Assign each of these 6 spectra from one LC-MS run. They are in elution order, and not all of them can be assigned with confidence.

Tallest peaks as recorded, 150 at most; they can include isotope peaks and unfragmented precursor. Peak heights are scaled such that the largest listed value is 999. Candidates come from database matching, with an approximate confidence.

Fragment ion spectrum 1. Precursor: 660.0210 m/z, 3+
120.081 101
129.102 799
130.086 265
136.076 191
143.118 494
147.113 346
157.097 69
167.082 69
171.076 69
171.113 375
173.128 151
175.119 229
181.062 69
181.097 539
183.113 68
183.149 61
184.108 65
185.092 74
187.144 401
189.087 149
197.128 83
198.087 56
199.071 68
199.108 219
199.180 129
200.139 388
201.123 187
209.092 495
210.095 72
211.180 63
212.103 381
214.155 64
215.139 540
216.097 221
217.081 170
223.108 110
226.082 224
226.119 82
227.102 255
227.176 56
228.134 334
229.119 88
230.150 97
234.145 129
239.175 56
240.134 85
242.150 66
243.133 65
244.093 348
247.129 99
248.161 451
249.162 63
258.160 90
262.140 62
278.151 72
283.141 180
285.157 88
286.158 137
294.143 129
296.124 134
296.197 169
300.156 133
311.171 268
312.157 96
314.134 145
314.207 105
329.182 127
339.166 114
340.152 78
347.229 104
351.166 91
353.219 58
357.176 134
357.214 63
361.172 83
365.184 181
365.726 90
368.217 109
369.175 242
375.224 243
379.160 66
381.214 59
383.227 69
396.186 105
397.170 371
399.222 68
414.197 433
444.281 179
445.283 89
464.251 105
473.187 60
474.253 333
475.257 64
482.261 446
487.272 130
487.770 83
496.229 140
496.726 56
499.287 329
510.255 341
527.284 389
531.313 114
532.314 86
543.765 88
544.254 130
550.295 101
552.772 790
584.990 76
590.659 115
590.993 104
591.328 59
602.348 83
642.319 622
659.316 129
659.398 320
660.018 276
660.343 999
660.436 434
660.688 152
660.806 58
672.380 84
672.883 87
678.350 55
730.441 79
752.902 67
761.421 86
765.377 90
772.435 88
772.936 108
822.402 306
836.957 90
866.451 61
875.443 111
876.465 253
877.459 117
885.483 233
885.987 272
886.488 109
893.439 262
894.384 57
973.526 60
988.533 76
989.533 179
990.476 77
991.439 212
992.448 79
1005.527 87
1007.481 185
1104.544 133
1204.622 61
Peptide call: [Gln->pyro-Glu]-QPPESLKLEAGDKKPETK, 99%
Calculated mass: 1977.0419 Da; Organism: Mus musculus; Order taken from the database: Q1-P2, S5-L6, K7-E9, A10-D12, P15-E16
Labelled peaks:
y1-18	129.102
y1-17	130.086
y1	147.113
a2	181.097
b2	209.092
b2 iso1	210.095
y4-17^2	229.119
y2-18	230.150
y2	248.161
y2 iso1	249.162
a3	278.151
y6-17^2	357.214
y6^2	365.726
y4	474.253
y4 iso1	475.257
y9^2	487.272
y9^2 iso1	487.770
y16^3	590.659
y16^3 iso1	590.993
y16^3 iso2	591.328
y5	602.348
parent^3	660.018
y12^2	672.380
y12^2 iso1	672.883
y6	730.441
b14^2	752.902
y14^2	772.435
y14^2 iso1	772.936
y15^2	836.957
y16^2	885.483
y16^2 iso1	885.987
y16^2 iso2	886.488
y9	973.526
parent^2	989.533
b9	1005.527
Looks chimeric with: ISQLDTQSPVTK [z=2] - b2 201.123, b3 329.182, y3 347.229, y4 444.281, y5 531.313, y8 875.443, y9 988.533

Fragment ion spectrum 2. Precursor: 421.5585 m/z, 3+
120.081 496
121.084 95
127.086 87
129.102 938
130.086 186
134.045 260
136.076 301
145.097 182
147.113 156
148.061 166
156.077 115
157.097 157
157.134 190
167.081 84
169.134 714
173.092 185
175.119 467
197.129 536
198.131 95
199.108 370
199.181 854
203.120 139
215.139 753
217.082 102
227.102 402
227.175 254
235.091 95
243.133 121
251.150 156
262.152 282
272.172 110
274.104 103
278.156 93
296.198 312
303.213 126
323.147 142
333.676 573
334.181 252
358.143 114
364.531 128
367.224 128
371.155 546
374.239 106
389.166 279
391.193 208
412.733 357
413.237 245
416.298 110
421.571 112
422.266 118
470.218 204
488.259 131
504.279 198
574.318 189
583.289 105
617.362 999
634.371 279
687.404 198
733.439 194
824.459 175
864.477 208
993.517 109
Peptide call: ATPEMVSMLKR, 90%
Calculated mass: 1261.6523 Da; Organism: Mus musculus; Order taken from the database: A1-T2, S7-M8
Labelled peaks:
a2	145.097
b2	173.092
y1	175.119
y2	303.213
y6^2	367.224
y3	416.298
y8-18^2	488.259
y5	634.371
y6	733.439
y7	864.477
y8	993.517

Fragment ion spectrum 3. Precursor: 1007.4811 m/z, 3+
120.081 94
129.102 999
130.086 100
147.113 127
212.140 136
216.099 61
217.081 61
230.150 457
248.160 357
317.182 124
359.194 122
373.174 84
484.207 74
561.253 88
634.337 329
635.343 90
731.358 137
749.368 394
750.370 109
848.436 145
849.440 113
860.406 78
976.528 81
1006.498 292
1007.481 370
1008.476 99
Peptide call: no confident match

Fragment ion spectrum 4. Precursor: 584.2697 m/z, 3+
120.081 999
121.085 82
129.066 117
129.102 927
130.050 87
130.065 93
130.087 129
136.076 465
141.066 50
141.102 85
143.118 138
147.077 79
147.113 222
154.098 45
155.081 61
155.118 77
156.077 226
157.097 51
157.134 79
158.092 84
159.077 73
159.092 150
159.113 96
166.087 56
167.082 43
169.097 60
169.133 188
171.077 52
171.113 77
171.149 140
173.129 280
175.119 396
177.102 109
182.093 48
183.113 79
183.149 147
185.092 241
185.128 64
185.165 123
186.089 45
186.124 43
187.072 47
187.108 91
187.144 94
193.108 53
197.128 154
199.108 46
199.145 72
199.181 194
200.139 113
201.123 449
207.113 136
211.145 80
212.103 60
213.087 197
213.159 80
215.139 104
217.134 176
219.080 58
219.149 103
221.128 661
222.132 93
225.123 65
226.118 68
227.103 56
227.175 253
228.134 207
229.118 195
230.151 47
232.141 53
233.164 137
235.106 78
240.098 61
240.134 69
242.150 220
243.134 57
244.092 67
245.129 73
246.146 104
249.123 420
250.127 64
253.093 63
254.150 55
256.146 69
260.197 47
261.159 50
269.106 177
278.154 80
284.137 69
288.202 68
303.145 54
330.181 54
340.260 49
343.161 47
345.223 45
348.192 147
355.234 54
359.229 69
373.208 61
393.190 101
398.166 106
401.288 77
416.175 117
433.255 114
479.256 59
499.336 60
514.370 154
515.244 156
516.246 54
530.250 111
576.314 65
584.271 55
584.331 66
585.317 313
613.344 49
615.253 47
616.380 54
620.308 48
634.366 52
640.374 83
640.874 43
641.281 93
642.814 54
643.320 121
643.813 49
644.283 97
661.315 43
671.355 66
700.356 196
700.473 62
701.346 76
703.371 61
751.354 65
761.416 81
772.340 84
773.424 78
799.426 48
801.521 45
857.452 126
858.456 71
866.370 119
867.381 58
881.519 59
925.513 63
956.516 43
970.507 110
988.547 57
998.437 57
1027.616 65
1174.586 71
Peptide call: HMFVEQIDMDQVMK, 99%
Calculated mass: 1749.7888 Da; Organism: Mus musculus; Order taken from the database: H1-M2, D10-V12
Labelled peaks:
Imm-F	120.081
Imm-F iso1	121.085
y1-18	129.102
y1-17	130.087
y1	147.113
b4-18^2	249.123
b2	269.106
y2	278.154
b3-18	398.166
b3	416.175
b4	515.244
b4 iso1	516.246
parent^3	584.271
b10-17^2	615.253
y5	620.308
b5	644.283
y6	751.354
b6	772.340
y7	866.370
y7 iso1	867.381

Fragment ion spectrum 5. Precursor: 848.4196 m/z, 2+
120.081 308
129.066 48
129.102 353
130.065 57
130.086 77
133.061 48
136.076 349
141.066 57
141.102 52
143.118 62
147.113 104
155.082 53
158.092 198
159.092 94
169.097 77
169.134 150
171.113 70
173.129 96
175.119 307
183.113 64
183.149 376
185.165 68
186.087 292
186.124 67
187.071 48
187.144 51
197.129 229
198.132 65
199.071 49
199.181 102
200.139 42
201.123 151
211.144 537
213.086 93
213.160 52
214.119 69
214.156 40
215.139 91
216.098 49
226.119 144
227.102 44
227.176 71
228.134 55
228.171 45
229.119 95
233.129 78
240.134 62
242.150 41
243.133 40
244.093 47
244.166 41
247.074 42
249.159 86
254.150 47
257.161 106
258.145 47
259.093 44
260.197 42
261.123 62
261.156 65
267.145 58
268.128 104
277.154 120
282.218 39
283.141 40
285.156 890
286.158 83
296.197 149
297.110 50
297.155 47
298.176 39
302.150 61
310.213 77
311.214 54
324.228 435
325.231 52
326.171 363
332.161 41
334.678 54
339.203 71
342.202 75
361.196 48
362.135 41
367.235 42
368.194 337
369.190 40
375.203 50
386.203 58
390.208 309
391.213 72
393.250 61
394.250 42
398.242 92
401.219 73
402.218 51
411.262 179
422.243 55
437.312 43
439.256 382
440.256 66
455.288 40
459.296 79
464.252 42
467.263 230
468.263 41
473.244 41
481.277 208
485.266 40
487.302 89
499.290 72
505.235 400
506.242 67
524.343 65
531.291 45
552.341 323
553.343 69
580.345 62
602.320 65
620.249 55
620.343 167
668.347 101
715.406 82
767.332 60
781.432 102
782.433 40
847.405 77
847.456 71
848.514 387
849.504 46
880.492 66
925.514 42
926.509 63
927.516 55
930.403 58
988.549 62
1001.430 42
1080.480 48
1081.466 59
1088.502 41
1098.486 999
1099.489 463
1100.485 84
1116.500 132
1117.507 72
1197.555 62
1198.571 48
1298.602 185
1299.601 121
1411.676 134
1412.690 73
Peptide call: no reliable match

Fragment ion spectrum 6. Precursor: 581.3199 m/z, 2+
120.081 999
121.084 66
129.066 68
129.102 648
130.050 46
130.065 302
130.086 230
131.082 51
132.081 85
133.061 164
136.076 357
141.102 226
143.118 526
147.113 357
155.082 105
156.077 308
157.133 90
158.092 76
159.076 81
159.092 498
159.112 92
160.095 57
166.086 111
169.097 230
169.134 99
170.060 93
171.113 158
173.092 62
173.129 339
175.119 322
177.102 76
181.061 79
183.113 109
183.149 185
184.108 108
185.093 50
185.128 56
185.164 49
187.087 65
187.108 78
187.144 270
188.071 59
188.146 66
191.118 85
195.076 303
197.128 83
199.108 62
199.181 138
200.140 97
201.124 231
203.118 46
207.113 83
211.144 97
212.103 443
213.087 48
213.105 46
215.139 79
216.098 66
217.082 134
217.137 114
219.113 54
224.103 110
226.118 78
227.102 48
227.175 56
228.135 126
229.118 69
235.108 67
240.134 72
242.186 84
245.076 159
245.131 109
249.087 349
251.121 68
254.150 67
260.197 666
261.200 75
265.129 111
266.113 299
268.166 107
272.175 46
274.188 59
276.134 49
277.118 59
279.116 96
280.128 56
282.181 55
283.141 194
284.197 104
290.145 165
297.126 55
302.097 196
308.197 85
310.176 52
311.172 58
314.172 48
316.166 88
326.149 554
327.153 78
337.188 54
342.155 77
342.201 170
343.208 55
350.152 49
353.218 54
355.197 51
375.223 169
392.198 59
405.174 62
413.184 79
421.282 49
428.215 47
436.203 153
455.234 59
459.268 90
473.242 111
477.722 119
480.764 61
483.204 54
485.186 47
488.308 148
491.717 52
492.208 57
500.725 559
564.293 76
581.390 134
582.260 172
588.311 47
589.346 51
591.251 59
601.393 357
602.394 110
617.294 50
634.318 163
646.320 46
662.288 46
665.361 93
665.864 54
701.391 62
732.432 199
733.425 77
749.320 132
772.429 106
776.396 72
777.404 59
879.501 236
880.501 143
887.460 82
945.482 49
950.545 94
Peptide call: no confident match

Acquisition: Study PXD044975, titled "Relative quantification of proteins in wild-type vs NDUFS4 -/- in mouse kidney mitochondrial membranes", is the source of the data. The sample comes from Mus musculus. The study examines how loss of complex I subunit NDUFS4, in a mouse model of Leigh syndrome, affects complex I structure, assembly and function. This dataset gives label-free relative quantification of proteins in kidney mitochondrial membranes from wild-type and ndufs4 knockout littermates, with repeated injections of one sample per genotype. Conditions of this sample: material: kidney mitochondrial membranes; genotype: wild type; health: healthy; time: age 4-5 weeks. For digestion, trypsin was used. Acquisition: HCD on Q Exactive HF.